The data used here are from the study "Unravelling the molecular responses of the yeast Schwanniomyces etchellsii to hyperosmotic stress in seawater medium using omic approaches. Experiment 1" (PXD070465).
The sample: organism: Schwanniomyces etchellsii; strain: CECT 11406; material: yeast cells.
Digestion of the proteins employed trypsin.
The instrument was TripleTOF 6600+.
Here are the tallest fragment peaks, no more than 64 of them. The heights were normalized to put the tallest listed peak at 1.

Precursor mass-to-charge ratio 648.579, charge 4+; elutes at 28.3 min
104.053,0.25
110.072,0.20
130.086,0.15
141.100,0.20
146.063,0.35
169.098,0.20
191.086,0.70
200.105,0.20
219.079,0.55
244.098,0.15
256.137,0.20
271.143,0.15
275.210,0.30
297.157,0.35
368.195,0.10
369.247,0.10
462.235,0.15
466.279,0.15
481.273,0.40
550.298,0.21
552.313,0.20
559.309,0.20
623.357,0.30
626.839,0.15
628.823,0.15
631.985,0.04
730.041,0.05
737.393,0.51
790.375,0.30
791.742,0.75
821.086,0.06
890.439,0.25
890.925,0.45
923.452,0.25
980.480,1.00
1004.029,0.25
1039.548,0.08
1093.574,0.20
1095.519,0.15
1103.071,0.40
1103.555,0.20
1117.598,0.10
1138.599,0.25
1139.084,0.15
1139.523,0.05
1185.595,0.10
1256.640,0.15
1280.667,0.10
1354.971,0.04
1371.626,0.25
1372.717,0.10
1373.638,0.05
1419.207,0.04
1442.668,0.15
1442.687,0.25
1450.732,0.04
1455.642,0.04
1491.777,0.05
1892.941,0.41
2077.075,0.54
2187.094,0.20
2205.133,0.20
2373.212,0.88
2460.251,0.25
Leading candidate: MSPAQALLSLHADYIGGENANYKK
P(correct): 99%
Modified residues: none | Elemental formula: C114H179N31O36S | Intensity explained: 69% | Backbone bonds with an ion: 17 of 23 | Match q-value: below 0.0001 | Precursor neutral mass: 2590.287 Da | Stretches of unproven order: A6-L7, S9-L10, A12-D13, G17-E18, N21-Y22
Annotation:
- 104.053: immonium M
- 110.072: immonium H
- 130.086: y1-NH3
- 169.098: PA internal
- 191.086: a2
- 200.105: AQ internal
- 219.079: b2
- 275.210: y2
- 297.157: PAQ internal
- 368.195: PAQA internal
- 462.235: y8^2
- 552.313: y4
- 623.357: y5
- 628.823: y11^2
- 737.393: y6
- 790.375: y14^2
- 791.742: y22^3
- 890.439: y16^2
- 923.452: y8
- 980.480: y9
- 1093.574: y10
- 1103.071: y20^2
- 1138.599: y21^2
- 1256.640: y11
- 1442.687: y13
- 1892.941: y17
- 2077.075: y19
- 2187.094: y20-H2O
- 2205.133: y20
- 2373.212: y22
- 2460.251: y23